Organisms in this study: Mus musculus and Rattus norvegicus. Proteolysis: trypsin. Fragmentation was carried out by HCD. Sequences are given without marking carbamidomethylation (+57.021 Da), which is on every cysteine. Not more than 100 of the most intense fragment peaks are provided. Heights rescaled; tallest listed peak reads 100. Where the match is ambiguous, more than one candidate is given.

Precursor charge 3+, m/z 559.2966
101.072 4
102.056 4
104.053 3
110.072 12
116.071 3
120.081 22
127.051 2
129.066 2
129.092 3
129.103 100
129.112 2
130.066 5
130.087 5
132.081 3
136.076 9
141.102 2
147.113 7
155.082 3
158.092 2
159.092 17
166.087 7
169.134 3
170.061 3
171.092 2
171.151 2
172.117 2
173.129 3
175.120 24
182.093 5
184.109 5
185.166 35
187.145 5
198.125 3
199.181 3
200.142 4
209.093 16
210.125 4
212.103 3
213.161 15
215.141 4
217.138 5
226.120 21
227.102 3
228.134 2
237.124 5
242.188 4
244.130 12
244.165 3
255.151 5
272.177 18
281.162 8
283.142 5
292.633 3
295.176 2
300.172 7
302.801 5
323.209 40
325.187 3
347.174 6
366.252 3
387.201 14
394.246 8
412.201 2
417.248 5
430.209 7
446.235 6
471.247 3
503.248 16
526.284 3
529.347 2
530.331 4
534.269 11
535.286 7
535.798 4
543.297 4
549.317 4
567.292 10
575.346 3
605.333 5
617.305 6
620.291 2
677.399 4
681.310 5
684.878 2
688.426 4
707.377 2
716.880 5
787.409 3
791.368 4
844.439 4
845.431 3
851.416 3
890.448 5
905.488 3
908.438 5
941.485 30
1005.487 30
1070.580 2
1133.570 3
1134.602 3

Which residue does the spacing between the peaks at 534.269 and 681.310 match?
Gap 147.041: methionine (M) with oxidation, residue mass 147.035.

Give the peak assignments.
175.120 y1 +R | 387.201 y3 +PD | 534.269 y4 +F | 681.310 y5 +M[+15.9949] | 851.416 y7 +GL | 908.438 y8 +G | 1005.487 y9 +P | 503.248 y9++ | 1133.570 y10 +K | 567.292 y10++ | 716.880 y12++ +WL | 244.130 b2 +DK | 430.209 b3 +W | 543.297 b4 +L | 158.092 y1-NH3 | 617.305 y5-CH4SO | 787.409 y7-CH4SO | 844.439 y8-CH4SO | 941.485 y9-CH4SO | 471.247 y9-CH4SO++ | 684.878 y12-CH4SO++ | 226.120 b2-H2O | 227.102 b2-NH3 | 412.201 b3-H2O | 212.103 int(PGG) | 228.134 int(GGL) | 325.187 int(PGGL) | 104.053 Imm-M | 120.081 Imm-F | 159.092 Imm-W

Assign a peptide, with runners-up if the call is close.
DKWLKPGGLM[+15.9949]FPDR, confident, 99%

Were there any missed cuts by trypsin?
The peptide has 1, after K2.

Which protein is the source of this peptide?
Protein arginine N-methyltransferase 8 (Prmt8, Q6PAK3, Mus musculus), residues 205 to 218; the same sequence is also encoded elsewhere (other genes: 2).